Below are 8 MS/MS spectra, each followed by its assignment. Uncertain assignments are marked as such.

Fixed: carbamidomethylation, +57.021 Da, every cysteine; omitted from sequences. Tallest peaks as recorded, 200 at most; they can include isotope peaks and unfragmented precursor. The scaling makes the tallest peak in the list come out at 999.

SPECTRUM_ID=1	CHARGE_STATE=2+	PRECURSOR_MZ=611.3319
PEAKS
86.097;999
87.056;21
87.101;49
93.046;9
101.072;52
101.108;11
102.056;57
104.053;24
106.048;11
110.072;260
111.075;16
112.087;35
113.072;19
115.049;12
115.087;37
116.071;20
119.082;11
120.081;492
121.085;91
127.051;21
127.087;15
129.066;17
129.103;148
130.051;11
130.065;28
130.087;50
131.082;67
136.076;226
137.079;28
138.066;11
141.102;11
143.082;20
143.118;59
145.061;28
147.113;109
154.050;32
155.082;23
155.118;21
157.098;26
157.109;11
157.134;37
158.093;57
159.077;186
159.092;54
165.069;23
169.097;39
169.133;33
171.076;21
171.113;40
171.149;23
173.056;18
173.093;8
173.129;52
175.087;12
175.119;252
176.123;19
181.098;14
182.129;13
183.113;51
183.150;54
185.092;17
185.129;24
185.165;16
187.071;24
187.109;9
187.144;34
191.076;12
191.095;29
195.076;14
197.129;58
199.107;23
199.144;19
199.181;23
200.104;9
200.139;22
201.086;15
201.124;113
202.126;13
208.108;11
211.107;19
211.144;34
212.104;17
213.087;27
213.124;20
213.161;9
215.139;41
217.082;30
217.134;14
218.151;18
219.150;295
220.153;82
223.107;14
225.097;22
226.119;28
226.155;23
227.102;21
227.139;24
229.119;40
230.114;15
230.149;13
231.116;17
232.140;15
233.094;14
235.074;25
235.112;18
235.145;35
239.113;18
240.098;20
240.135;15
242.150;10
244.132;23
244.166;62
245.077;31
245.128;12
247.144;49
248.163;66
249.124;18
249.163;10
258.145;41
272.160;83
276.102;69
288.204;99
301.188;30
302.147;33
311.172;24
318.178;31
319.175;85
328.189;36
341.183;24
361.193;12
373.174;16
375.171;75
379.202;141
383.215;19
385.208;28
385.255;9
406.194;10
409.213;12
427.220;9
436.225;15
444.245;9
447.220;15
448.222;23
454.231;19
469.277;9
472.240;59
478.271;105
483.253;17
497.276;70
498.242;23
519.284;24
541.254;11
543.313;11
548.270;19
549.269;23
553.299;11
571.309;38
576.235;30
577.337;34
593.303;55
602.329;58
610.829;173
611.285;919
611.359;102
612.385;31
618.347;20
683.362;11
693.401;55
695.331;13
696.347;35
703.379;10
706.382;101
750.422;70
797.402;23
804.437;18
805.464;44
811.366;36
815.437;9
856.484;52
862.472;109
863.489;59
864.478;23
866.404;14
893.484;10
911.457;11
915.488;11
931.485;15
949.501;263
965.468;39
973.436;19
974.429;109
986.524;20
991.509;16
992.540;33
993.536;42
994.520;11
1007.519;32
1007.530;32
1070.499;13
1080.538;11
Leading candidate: unknown

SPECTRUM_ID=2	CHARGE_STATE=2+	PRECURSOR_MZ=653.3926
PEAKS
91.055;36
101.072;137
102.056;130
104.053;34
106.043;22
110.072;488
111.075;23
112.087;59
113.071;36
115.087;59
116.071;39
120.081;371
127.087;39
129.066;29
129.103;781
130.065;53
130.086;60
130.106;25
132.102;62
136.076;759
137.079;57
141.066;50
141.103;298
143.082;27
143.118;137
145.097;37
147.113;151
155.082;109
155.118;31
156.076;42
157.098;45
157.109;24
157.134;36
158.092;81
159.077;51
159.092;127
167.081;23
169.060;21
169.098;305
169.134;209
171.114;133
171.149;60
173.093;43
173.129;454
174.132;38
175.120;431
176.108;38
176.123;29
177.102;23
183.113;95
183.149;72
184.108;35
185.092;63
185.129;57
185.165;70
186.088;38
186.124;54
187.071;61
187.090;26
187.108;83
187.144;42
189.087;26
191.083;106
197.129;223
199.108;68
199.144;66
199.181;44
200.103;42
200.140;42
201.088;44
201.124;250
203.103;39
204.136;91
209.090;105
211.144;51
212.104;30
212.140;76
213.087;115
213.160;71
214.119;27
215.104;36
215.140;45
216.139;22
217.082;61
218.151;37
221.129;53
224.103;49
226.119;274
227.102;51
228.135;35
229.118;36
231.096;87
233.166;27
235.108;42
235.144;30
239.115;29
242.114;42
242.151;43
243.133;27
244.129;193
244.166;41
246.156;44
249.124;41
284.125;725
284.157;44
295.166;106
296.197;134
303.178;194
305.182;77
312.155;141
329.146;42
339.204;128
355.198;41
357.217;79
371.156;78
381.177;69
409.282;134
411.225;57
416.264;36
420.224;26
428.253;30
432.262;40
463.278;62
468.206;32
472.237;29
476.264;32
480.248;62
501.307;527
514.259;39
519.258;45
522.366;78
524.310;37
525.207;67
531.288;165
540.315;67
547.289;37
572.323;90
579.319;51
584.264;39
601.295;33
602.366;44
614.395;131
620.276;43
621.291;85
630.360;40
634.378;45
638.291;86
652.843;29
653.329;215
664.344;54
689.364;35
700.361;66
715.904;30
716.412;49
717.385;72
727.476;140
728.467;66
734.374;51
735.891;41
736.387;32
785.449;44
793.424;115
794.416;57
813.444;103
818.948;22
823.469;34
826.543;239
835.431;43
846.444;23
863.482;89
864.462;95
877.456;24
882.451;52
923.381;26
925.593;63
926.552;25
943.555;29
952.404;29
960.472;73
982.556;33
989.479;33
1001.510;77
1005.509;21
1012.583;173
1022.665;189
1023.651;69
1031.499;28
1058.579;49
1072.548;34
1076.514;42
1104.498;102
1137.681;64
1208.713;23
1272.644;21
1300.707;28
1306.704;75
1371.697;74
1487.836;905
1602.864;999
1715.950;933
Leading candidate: unknown

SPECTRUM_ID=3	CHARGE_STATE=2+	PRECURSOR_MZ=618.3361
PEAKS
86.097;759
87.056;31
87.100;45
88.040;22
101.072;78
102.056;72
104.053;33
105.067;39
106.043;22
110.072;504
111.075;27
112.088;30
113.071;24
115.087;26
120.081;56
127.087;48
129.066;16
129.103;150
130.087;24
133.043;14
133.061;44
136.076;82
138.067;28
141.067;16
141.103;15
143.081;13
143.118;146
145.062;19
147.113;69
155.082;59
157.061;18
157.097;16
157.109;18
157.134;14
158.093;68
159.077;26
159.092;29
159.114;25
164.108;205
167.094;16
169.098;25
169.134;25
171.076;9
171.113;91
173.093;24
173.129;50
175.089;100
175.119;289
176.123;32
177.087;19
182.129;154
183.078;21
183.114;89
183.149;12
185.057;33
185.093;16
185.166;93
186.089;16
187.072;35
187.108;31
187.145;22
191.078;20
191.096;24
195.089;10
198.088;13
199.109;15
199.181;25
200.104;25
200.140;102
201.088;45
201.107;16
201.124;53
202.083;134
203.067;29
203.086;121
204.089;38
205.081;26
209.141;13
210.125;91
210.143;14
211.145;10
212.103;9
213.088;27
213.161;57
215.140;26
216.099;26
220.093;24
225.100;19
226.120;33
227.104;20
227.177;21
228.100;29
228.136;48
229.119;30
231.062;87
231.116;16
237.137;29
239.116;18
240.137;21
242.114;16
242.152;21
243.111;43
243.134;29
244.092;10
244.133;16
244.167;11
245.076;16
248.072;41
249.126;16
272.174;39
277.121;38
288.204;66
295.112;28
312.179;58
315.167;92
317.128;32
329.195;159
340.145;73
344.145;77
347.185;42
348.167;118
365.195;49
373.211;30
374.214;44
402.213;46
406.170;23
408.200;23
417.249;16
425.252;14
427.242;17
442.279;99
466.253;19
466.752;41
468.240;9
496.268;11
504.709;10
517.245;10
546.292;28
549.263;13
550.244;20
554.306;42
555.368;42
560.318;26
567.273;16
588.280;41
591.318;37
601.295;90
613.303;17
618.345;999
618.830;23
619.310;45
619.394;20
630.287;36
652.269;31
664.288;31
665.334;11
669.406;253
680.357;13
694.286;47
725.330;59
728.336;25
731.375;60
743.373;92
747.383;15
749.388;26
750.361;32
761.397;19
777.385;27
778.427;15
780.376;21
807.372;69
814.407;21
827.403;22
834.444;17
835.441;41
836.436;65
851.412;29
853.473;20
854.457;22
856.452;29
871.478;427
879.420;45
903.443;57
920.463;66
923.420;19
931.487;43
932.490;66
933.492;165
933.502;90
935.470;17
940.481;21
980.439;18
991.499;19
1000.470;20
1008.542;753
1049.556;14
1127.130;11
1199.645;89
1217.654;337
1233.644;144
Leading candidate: no peptide assigned

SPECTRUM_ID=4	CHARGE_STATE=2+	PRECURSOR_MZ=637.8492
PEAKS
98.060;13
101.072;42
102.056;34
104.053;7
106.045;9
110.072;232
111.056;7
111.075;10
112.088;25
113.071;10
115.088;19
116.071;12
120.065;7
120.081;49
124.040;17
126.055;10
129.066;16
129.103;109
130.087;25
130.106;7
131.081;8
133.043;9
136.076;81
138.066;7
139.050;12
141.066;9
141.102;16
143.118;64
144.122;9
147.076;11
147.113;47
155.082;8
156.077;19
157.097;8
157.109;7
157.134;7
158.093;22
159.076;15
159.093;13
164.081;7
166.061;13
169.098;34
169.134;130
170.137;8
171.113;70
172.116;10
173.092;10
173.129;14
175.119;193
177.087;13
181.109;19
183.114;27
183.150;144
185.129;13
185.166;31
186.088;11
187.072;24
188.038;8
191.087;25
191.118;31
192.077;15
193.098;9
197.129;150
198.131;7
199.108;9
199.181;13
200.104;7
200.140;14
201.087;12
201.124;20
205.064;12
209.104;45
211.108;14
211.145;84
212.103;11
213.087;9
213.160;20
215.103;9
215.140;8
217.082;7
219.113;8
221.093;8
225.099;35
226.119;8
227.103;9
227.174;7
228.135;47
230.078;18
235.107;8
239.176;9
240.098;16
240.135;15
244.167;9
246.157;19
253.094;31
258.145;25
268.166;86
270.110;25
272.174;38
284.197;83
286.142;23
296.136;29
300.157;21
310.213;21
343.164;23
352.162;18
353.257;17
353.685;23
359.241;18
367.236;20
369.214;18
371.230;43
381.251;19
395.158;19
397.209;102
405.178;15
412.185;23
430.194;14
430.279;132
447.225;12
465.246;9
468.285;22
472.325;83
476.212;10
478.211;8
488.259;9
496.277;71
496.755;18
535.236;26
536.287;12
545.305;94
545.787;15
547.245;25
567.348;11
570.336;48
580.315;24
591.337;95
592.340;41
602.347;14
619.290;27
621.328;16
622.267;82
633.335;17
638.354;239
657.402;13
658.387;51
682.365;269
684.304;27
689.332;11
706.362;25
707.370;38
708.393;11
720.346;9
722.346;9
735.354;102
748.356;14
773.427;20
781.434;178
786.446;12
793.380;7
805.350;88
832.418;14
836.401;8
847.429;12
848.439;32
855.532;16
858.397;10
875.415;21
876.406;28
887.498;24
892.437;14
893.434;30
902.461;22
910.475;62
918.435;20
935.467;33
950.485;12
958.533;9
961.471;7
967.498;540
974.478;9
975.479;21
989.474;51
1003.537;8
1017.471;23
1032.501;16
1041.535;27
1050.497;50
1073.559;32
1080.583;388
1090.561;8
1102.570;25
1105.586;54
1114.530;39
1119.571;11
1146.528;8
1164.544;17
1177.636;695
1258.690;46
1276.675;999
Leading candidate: not identified

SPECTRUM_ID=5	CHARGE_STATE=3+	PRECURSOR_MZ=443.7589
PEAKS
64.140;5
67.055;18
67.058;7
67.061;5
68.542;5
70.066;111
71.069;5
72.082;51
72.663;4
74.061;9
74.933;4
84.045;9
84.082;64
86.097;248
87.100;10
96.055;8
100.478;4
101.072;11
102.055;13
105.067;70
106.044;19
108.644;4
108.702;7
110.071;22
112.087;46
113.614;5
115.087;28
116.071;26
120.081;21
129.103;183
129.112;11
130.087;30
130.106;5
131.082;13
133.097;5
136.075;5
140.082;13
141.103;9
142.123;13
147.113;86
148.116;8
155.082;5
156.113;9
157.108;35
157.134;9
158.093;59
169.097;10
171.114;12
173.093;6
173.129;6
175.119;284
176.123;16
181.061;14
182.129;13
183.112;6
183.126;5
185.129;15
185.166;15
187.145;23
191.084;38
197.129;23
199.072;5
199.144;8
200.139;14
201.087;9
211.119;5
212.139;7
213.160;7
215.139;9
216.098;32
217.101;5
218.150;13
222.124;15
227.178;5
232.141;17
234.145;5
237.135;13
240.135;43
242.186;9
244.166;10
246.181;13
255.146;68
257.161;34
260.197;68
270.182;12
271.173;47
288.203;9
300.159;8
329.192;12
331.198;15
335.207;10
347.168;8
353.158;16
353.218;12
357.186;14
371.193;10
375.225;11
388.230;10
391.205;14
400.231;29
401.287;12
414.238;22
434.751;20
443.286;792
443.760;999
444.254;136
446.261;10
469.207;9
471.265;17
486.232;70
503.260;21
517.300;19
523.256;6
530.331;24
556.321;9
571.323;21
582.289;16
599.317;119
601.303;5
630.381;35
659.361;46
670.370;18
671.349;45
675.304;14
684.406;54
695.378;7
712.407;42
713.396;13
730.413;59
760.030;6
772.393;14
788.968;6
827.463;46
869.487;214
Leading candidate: unidentified

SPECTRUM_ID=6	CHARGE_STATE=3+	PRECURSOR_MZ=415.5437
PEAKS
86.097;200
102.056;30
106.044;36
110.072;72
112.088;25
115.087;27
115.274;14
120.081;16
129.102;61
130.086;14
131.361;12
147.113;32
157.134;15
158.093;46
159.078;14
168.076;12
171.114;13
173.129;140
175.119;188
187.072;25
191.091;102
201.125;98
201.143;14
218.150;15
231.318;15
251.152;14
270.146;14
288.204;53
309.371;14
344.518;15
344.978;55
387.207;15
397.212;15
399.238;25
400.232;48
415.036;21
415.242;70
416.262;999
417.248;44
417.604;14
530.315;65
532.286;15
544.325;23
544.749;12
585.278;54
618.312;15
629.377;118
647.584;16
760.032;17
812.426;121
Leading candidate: no reliable match

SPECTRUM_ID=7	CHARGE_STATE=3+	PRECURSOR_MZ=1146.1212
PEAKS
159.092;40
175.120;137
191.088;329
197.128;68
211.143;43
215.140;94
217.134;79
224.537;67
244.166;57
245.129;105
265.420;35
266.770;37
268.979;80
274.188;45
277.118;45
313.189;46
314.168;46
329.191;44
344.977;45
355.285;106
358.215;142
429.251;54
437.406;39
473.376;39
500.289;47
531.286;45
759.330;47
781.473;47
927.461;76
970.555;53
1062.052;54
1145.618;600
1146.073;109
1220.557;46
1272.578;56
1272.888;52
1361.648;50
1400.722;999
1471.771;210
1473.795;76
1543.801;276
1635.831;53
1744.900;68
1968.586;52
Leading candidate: no reliable match

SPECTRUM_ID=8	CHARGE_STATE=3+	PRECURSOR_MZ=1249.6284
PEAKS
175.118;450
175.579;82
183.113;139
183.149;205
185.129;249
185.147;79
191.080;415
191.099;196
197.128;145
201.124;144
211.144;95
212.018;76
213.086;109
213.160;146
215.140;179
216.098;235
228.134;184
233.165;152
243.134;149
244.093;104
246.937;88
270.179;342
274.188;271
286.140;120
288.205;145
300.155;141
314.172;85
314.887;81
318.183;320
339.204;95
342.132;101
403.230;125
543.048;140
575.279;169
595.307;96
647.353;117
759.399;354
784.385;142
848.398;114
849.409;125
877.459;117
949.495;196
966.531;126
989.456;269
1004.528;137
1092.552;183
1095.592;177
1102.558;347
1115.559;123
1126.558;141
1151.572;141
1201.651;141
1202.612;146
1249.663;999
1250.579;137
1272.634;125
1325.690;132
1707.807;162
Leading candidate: no reliable match

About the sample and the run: Sample: Streptomyces rimosus subsp. rimosus. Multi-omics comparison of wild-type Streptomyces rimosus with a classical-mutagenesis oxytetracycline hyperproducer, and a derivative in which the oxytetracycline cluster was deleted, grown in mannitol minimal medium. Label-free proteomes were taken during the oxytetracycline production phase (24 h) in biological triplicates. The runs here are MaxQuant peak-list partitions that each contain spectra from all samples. Protein cleavage by trypsin. Spectra were acquired on Q Exactive HF. Processing: isotope clusters collapsed and converted to charge 1; other peaks left as measured.